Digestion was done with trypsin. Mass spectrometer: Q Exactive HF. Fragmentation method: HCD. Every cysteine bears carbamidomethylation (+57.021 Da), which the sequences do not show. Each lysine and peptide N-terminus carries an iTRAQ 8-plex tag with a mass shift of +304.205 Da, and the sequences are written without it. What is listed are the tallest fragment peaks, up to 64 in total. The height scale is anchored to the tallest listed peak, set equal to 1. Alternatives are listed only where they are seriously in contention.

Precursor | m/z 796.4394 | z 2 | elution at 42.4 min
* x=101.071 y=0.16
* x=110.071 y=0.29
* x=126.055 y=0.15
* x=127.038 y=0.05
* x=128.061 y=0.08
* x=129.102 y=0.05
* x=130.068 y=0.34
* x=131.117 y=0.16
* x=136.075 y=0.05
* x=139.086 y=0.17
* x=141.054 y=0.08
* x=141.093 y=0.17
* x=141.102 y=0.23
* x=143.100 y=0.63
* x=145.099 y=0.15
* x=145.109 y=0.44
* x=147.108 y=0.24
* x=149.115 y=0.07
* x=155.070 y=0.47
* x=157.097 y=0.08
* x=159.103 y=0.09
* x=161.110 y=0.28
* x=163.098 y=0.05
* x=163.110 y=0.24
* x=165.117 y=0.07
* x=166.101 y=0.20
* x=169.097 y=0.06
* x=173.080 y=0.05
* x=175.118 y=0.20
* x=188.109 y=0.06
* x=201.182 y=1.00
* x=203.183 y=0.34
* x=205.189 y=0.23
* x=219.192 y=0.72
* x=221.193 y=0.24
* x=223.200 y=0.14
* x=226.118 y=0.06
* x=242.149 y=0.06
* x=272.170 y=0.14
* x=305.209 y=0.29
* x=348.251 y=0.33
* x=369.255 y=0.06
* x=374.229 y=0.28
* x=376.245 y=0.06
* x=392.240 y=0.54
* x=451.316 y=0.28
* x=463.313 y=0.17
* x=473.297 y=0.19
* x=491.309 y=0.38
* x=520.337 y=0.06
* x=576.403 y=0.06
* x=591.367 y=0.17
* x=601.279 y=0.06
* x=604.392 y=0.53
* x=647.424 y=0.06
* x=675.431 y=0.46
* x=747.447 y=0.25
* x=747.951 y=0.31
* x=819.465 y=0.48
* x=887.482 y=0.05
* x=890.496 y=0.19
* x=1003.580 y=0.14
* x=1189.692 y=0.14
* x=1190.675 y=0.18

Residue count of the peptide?
Residue count: 9.

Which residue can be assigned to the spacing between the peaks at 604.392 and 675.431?
The two peaks differ by 71.039; this matches alanine (A), residue mass 71.037.

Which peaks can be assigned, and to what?
451.32 y1 | 392.24 b1 | 491.31 b2 | 604.39 b3 | 675.43 b4 | 520.34 y2-H3PO4 | 601.28 y2-NH3 | 591.37 y3-H3PO4 | 819.47 y5-H3PO4 | 890.50 y6-H3PO4 | 1003.58 y7-H3PO4 | 473.30 b2-H2O | 463.31 a2 | 576.40 a3 | 747.45 prec-H3PO4++ | 305.21 tag ion | 747.95 prec-H3PO4++ isotope

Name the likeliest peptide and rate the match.
SVLAPMAS(+79.97)K
Confidence in the match: 0.99

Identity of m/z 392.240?
m/z 392.240 is assigned as b1, that is, the first residue (S), charge 1+.